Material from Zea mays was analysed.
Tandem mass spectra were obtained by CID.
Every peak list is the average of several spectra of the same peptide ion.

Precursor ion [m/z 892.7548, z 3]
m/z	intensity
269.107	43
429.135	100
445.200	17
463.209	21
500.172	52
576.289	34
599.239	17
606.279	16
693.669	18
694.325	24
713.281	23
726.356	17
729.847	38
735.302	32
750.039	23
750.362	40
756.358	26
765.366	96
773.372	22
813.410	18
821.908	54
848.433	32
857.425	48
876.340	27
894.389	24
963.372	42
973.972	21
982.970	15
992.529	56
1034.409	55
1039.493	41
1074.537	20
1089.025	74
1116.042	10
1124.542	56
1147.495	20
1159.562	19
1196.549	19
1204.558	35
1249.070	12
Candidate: FESVLGSKPEPSEAAIASYNVAC(cam)SY
ID confidence: 0.99
Modified residues: carbamidomethylation on C23
Molecular formula: C118H178N28O41S
Matched intensity: 73%
Backbone bonds with an ion: 15 of 24
Stretches of unproven order: F1-V4, G6-K8, P9-E10, P11-E13, S24-Y25
Ion assignments:
- 269.107: y2 +SY
- 429.135: y3 +C(cam)
- 500.172: y4 +A
- 599.239: y5 +V
- 713.281: y6 +N
- 876.340: y7 +Y
- 963.372: y8 +S
- 1034.409: y9 +A
- 1147.495: y10 +I
- 463.209: b4
- 576.289: b5 +L
- 848.433: b8 +GSK
- 1074.537: b10 +PE
- 694.325: b13^2 +PSE
- 729.847: b14^2 +A
- 765.366: b15^2 +A
- 821.908: b16^2 +I
- 857.425: b17^2 +A
- 1039.493: b20^2 +SYN
- 1089.025: b21^2 +V
- 1124.542: b22^2 +A
- 1204.558: b23^2 +C(cam)
- 445.200: b4-H2O
- 756.358: b15-H2O^2